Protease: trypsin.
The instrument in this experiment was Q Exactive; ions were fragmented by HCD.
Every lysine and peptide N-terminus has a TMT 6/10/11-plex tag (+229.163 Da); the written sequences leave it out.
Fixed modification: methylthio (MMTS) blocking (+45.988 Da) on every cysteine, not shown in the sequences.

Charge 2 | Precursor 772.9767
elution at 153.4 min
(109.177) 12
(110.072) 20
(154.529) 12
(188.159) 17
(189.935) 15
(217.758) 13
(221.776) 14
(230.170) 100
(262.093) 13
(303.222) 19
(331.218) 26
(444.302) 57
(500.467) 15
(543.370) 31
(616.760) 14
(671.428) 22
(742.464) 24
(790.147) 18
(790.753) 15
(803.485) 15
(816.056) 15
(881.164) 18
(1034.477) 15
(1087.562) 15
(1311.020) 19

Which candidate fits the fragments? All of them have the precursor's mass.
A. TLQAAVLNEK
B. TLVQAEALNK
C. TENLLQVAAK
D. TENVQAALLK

Answer: B, TLVQAEALNK.

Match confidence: confident, 99%
What each peak is: cleaved tag = 230.170 | a1 = 303.222 | b1 = 331.218 | b2 = 444.302 | b3 = 543.370 | b4 = 671.428 | b5 = 742.464 | y5 = 803.485